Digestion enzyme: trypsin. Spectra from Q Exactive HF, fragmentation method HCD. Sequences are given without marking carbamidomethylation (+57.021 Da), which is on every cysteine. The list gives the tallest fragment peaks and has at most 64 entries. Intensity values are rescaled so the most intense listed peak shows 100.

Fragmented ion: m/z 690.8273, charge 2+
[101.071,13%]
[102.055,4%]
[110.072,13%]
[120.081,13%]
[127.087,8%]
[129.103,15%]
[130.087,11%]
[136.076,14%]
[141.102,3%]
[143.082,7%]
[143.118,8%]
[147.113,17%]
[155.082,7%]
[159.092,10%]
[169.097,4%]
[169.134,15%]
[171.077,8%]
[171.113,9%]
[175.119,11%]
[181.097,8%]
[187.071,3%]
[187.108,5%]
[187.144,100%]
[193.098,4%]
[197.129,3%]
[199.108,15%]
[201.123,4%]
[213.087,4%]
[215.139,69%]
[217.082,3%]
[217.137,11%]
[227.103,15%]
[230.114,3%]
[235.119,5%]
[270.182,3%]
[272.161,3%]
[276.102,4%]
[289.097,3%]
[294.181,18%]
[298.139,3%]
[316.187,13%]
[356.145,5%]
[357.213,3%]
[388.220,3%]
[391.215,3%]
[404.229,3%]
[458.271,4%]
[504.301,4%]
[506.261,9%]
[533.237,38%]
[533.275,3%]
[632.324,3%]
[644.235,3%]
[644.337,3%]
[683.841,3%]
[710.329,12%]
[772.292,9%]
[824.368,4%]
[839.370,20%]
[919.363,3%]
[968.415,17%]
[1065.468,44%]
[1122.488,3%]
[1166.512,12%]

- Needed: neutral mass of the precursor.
  Neutral mass = 2 × (m/z − 1.00728) = 1379.640 Da.

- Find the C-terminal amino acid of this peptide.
  Lysine, symbol K.

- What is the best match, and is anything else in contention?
  TLTPEECQQFK (firm)

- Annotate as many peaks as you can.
  101.071 immonium Q
102.055 immonium E
120.081 immonium F
129.103 y1-H2O
130.087 y1-NH3
147.113 y1
171.113 internal TP-CO
181.097 internal TP-H2O
187.144 a2
197.129 b2-H2O
199.108 internal TP
215.139 b2
227.103 internal PE
289.097 internal CQ
294.181 y2
316.187 b3
356.145 internal PEE
404.229 y3-H2O
533.237 y8++
533.275 y4-NH3
644.235 internal PEECQ
710.329 y5
772.292 internal PEECQQ
839.370 y6
968.415 y7
1065.468 y8
1166.512 y9

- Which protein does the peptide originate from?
  Septin-7 (SEPTIN7, Q16181), residues 198 to 208.

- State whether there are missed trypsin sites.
  There are none.

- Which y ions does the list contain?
  y1, y2, y5, y6, y7, y8 and y9.

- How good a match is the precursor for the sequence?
  Calculated m/z 690.8268 implies an error of +0.7 ppm.